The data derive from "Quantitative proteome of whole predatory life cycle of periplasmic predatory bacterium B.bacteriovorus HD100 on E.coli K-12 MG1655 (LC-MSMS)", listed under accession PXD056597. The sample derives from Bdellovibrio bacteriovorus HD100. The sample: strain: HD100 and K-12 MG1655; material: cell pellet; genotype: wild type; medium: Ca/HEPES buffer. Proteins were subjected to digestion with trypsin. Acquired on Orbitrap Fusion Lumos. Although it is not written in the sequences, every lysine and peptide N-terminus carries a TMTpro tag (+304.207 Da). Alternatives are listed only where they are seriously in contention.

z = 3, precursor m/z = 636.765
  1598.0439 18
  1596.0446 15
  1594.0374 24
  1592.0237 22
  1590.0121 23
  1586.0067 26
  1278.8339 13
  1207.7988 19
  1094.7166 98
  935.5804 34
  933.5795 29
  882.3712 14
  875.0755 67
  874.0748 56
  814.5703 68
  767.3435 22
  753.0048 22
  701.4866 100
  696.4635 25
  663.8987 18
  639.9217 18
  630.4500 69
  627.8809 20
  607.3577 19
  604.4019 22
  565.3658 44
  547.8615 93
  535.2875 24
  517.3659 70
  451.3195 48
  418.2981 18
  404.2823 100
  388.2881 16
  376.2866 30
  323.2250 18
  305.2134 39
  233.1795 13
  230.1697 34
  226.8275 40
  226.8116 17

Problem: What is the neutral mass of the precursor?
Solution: In daltons, 1907.273, from (m/z − 1.00728) × 3.

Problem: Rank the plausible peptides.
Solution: VILALPNKK, secure

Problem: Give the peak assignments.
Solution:
701.4866: b4
404.2823: b1
1094.7166: y4
547.8615: y4++
517.3659: b2
630.4500: b3
814.5703: b5
451.3195: y1
305.2134: cleaved tag
376.2866: a1
696.4635: y7++
753.0048: y8++
604.4019: y5++
1207.7988: y5
639.9217: y6++
1278.8339: y6

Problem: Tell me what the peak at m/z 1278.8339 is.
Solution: The peak at m/z 1278.8339 is the ion y6, which here means the last 6 residues (ALPNKK), charge 1+.

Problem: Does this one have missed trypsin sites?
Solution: 1; cleavage was missed after K8.